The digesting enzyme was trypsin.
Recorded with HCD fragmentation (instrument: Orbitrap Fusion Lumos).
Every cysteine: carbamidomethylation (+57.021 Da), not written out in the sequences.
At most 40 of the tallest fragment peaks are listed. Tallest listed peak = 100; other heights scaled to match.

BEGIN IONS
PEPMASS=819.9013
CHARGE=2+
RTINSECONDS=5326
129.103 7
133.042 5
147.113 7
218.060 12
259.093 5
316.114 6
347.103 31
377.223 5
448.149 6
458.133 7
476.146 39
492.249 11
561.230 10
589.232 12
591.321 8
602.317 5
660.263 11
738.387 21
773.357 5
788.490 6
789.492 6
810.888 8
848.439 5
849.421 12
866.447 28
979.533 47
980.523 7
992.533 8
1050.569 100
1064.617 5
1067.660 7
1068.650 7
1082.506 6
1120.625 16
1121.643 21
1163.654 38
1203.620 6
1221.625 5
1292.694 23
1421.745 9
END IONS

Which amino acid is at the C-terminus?
Lysine, i.e. K.

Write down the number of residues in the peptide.
Number of residues: 14.

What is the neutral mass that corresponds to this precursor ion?
M = (m/z − 1.00728) × 2 = 1637.788 Da.

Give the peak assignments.
147.11 y1
377.22 y3
492.25 y4
591.32 y5
738.39 y6
866.45 y7
979.53 y8
1050.57 y9
1163.65 y10
1292.69 y11
1421.75 y12
218.06 b2
347.10 b3
476.15 b4
589.23 b5
660.26 b6
773.36 b7
129.10 y1-18
848.44 y7-18
849.42 y7-17
458.13 b4-18
133.04 a1
448.15 a4
810.89 precursor-18^2
259.09 int. EE
316.11 int. GEE

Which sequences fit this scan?
CGEEIALQFVDMVK
Estimated confidence: 99%

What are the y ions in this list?
y1, y3, y4, y5, y6, y7, y8, y9, y10, y11 and y12.